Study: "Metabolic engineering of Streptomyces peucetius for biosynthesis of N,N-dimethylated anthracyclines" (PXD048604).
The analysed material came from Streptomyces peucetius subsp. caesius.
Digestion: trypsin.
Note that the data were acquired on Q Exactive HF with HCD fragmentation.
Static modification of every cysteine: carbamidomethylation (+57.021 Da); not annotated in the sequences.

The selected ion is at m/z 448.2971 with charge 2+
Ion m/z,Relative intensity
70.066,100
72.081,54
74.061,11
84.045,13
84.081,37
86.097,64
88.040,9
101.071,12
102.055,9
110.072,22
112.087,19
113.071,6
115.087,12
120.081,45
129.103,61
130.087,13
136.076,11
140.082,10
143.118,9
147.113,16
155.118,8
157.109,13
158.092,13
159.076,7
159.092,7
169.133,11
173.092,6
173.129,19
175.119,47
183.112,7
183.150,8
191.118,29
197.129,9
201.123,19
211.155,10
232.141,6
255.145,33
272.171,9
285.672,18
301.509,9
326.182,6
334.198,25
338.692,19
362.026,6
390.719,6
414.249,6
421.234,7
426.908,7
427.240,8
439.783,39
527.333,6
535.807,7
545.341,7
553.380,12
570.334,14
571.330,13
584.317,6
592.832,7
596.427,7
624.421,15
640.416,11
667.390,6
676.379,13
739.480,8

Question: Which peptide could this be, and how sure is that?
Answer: RVLLAAPR
Estimated confidence: 98%
Also possible: none found

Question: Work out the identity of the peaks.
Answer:
- 70.066: P immonium
- 72.081: V immonium
- 86.097: L/I immonium
- 112.087: R-NH3 immonium
- 157.109: y1-H2O
- 158.092: y1-NH3
- 175.119: y1
- 255.145: y2-NH3
- 272.171: y2
- 326.182: y3-NH3
- 414.249: y4
- 439.783: parent-NH3++
- 527.333: y5
- 553.380: b5
- 596.427: a6
- 624.421: b6
- 640.416: y6
- 739.480: y7

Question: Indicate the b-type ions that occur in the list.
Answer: b5 and b6.

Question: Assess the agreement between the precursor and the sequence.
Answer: Against the calculated m/z of 448.2954, the error is +3.7 ppm.